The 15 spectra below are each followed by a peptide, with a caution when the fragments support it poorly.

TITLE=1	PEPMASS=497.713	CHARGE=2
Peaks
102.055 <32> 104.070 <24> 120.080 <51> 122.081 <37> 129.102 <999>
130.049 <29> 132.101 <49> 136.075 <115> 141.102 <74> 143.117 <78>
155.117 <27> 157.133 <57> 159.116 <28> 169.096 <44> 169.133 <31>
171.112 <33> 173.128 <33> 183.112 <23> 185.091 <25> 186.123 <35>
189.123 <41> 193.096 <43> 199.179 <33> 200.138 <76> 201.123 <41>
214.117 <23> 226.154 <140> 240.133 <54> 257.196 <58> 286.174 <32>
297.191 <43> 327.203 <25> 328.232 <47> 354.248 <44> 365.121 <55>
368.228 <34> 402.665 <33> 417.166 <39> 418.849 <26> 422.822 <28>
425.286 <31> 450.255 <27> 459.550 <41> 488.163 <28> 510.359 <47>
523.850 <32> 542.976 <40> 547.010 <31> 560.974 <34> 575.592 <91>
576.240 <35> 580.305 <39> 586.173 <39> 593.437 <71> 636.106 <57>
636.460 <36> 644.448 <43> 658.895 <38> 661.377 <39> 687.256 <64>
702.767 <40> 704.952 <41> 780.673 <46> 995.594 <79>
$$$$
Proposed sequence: unknown

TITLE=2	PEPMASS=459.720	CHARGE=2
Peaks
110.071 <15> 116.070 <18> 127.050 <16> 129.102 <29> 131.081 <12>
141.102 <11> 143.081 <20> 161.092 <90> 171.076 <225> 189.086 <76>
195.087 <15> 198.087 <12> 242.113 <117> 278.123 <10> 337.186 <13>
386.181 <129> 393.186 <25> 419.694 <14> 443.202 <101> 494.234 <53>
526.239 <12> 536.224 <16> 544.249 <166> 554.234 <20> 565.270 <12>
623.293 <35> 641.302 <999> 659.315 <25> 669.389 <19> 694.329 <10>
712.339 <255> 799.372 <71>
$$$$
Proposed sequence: HASTPFATS
Certainty: fairly high
Also possible: GGKDWPAST [very low]
Peaks accounted for (top candidate):
* 641.302 = b(6)
* 712.339 = b(7)
* 189.086 = y(2)-H2O
* 494.234 = b(5)
* 623.293 = y(6)
* 110.071 = imm H
* 278.123 = b(3)-H2O
* 694.329 = b(7)-H2O

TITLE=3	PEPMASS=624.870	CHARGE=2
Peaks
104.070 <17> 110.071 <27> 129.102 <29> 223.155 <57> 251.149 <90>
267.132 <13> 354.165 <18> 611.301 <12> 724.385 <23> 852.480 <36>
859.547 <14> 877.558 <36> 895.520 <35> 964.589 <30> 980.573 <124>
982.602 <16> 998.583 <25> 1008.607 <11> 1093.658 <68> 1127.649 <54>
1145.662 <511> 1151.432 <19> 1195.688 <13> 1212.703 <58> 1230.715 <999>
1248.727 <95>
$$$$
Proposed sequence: unknown

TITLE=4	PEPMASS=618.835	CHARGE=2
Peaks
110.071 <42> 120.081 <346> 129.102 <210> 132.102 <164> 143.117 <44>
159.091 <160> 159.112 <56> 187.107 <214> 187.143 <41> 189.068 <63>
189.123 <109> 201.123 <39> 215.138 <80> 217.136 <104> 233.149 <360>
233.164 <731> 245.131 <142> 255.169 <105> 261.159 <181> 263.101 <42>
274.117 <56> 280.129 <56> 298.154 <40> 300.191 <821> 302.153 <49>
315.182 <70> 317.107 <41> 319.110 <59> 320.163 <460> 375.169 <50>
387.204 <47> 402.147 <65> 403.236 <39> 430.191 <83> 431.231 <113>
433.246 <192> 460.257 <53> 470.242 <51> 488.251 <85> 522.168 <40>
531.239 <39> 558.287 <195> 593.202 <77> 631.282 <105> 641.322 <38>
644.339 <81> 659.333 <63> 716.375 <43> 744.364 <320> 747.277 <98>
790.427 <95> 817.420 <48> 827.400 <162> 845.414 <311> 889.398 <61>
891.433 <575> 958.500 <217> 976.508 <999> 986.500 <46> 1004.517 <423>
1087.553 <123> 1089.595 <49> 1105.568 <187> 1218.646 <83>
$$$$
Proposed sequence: FIWKSGGDLTL
Certainty: high
Peaks accounted for:
* 976.508 = y(9)
* 233.164 = a(2)
* 891.433 = b(8)
* 1004.517 = b(9)
* 233.149 = y(2)
* 120.081 = imm F
* 958.500 = y(9)-H2O
* 1105.568 = b(10)
* 261.159 = b(2)
* 132.102 = y(1)
* 159.091 = imm W
* 1087.553 = b(10)-H2O
* 790.427 = y(8)
* 215.138 = y(2)-H2O
* 315.182 = internal WK
* 1089.595 = y(10)
* 387.204 = y(8)-NH3^2+
* 986.500 = b(9)-H2O
* 317.107 = internal SGGD

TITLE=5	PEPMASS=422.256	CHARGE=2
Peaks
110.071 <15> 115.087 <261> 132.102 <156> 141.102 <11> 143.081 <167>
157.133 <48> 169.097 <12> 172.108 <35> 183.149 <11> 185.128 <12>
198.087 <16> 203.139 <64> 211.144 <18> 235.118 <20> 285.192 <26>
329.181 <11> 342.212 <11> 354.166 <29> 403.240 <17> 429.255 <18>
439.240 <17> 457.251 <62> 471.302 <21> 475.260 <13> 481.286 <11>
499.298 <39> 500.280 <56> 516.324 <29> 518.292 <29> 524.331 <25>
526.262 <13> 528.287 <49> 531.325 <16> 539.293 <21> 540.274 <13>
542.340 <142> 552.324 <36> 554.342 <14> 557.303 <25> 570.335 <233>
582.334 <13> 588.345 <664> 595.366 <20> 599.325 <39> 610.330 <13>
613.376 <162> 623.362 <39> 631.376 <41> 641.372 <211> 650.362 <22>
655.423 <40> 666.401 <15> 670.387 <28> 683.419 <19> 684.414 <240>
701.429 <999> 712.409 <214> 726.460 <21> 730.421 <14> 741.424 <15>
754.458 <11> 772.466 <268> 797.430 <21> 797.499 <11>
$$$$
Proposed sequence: AALSRAAAL
Certainty: high
Peaks accounted for:
* 701.429 = y(7)
* 588.345 = y(6)
* 772.466 = y(8)
* 115.087 = a(2)
* 684.414 = a(8)
* 570.335 = b(6)
* 712.409 = b(8)
* 641.372 = b(7)
* 143.081 = b(2)
* 613.376 = a(7)
* 132.102 = y(1)
* 542.340 = a(6)
* 203.139 = y(2)
* 499.298 = b(5)
* 623.362 = b(7)-H2O
* 552.324 = b(6)-H2O
* 471.302 = a(5)
* 683.419 = y(7)-H2O
* 185.128 = y(2)-H2O
* 481.286 = b(5)-H2O
* 754.458 = y(8)-H2O
* 342.212 = y(7)-H2O^2+

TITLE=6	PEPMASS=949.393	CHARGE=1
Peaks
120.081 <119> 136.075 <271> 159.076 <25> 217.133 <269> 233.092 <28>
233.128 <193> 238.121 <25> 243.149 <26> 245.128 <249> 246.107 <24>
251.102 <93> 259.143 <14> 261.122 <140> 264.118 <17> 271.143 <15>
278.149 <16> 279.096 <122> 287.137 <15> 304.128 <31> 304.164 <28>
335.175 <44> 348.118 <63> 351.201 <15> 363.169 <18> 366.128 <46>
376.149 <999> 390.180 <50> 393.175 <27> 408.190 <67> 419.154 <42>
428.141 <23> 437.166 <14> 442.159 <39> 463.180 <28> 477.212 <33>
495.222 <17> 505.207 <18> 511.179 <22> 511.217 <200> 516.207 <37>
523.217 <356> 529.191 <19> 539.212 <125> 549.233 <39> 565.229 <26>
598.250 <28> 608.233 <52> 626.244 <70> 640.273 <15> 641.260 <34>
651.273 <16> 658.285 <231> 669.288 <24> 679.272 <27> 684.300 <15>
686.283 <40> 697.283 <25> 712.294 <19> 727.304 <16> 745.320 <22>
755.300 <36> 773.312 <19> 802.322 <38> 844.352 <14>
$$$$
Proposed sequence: FPYDYSAS
Certainty: fairly high
Peaks accounted for:
* 376.149 = internal PYD
* 523.217 = b(4)
* 136.075 = imm Y
* 217.133 = a(2)
* 245.128 = b(2)
* 658.285 = a(5)
* 539.212 = internal PYDY
* 120.081 = imm F
* 626.244 = internal PYDYS
* 408.190 = b(3)
* 348.118 = internal DYS-H2O
* 366.128 = internal DYS
* 686.283 = b(5)
* 442.159 = internal YDY
* 802.322 = y(7)
* 755.300 = b(6)-H2O
* 697.283 = internal PYDYSA
* 159.076 = y(2)-H2O
* 246.107 = y(3)-H2O
* 745.320 = a(6)
* 773.312 = b(6)
* 529.191 = internal YDYS
* 505.207 = b(4)-H2O
* 495.222 = a(4)
* 264.118 = y(3)
* 844.352 = b(7)
* 437.166 = internal DYSA

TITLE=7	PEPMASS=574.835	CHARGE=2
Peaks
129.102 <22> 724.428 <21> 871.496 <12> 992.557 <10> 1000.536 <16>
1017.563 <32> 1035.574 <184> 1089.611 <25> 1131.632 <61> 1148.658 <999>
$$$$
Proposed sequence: no reliable match

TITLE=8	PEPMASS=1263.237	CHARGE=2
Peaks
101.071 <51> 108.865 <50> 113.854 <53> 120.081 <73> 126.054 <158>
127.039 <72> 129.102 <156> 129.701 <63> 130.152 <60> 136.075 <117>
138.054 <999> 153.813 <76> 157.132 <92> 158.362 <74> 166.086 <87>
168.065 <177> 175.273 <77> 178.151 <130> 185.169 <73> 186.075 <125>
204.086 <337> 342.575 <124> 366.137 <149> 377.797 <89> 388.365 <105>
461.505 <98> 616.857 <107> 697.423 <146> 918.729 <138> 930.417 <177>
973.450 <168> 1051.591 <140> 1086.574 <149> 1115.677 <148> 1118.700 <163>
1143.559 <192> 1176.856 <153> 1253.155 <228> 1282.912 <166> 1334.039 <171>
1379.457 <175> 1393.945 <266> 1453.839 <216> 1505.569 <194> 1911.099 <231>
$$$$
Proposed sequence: no confident match

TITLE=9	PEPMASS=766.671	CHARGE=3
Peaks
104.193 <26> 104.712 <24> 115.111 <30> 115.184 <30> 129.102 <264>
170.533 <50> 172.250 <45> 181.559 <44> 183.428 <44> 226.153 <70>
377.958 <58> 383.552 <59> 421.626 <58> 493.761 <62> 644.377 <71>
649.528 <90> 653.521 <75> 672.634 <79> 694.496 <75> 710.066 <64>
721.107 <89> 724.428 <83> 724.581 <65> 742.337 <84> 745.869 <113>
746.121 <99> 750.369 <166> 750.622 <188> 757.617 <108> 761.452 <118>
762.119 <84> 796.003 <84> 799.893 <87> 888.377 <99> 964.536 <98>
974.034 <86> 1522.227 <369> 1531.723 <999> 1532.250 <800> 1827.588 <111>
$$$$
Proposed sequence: not identified

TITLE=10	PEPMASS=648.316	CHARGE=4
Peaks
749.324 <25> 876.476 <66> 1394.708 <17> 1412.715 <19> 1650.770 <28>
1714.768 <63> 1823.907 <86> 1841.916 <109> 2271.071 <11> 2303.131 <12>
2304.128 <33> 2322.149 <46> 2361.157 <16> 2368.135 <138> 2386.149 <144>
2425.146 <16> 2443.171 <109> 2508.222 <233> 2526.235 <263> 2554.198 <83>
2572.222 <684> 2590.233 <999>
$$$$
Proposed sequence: unknown

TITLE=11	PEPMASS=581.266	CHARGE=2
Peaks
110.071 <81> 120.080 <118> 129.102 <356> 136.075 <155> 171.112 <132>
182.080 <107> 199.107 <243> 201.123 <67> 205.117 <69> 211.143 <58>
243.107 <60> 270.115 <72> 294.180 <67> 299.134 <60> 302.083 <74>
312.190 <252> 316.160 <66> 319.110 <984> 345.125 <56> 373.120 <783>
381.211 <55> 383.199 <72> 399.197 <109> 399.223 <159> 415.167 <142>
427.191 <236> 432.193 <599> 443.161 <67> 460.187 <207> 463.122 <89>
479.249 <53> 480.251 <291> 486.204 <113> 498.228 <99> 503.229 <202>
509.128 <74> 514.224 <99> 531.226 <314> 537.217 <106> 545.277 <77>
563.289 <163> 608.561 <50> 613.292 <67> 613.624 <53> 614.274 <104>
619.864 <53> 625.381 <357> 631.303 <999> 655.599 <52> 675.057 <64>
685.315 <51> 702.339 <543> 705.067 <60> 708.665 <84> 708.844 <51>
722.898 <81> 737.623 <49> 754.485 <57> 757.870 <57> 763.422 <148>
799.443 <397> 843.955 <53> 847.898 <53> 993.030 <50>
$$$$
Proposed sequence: none found

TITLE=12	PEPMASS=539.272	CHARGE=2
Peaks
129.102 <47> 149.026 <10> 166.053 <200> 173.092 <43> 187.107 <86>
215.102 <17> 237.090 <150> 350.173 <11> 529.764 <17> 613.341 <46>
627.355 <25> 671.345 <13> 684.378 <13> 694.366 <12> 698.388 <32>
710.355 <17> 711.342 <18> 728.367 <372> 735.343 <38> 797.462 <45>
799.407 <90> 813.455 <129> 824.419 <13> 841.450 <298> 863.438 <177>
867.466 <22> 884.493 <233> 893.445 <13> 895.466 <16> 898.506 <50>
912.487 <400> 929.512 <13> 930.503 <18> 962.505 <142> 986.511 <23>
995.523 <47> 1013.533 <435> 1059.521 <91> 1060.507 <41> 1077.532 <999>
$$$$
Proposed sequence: TLQRNDIAM(+15.99)
Certainty: fairly high
Peaks accounted for:
* 1077.532 = precursor
* 912.487 = b(8)
* 728.367 = b(6)
* 841.450 = b(7)
* 884.493 = a(8)
* 166.053 = y(1)
* 237.090 = y(2)
* 813.455 = a(7)
* 799.407 = y(7)-CH4SO
* 613.341 = b(5)
* 173.092 = y(2)-CH4SO
* 735.343 = y(6)
* 711.342 = b(6)-NH3
* 710.355 = b(6)-H2O
* 895.466 = b(8)-NH3
* 671.345 = y(6)-CH4SO
* 824.419 = b(7)-NH3
* 350.173 = y(3)

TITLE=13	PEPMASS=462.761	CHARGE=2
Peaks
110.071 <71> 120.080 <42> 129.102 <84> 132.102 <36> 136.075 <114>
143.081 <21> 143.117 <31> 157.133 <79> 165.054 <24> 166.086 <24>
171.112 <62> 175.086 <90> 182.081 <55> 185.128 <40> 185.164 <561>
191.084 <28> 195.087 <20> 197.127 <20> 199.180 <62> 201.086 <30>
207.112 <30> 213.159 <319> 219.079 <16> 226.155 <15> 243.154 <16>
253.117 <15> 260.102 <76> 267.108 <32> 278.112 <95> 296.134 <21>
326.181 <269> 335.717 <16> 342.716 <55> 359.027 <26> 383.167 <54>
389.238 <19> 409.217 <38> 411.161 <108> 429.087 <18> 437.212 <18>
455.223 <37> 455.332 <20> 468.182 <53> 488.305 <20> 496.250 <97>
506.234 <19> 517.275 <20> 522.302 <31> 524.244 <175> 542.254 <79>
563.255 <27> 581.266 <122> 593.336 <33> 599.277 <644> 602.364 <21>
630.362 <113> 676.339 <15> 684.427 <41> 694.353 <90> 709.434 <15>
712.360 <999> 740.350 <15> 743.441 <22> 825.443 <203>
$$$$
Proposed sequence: VLIGSEHGL
Certainty: high
Peaks accounted for:
* 712.360 = y(7)
* 599.277 = y(6)
* 185.164 = a(2)
* 213.159 = b(2)
* 326.181 = y(3)
* 825.443 = y(8)
* 524.244 = y(5)-H2O
* 581.266 = y(6)-H2O
* 411.161 = internal GSEH
* 694.353 = y(7)-H2O
* 542.254 = y(5)
* 110.071 = imm H
* 171.112 = y(2)-H2O
* 455.223 = y(4)
* 132.102 = y(1)
* 267.108 = internal EH
* 195.087 = internal HG
* 437.212 = y(4)-H2O

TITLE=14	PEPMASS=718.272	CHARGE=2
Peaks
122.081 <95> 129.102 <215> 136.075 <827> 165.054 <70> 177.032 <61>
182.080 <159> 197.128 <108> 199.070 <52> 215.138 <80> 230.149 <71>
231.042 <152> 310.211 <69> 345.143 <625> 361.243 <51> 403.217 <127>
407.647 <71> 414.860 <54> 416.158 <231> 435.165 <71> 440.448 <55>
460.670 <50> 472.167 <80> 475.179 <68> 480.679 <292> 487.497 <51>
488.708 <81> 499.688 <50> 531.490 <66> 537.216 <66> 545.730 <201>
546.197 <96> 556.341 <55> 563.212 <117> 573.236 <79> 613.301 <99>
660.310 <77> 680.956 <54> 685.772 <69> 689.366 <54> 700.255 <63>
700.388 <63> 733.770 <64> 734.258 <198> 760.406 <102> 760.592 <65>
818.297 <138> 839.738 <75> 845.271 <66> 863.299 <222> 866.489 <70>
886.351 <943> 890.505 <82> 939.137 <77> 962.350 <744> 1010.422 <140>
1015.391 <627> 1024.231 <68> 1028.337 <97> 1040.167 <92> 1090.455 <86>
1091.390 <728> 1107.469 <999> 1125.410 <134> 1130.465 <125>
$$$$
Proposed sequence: no reliable match

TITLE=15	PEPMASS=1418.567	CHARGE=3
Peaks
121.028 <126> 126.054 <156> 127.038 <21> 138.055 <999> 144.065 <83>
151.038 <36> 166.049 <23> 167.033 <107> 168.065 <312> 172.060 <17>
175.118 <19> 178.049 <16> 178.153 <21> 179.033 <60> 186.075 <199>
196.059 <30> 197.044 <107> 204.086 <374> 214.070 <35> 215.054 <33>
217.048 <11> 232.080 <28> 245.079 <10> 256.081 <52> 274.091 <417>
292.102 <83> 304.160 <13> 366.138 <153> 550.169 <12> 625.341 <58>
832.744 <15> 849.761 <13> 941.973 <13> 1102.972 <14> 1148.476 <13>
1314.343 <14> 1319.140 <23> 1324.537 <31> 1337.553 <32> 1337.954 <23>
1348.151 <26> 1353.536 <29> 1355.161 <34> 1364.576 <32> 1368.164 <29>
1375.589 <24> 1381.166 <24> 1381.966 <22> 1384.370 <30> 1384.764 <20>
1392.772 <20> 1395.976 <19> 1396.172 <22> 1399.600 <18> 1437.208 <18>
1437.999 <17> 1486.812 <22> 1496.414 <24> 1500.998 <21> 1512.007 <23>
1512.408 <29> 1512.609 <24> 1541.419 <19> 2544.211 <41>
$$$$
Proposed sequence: no reliable match

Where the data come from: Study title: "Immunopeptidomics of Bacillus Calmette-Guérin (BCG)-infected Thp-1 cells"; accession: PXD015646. A protease was not used on the sample before the peptides were measured. Source instrument: Orbitrap Fusion Lumos.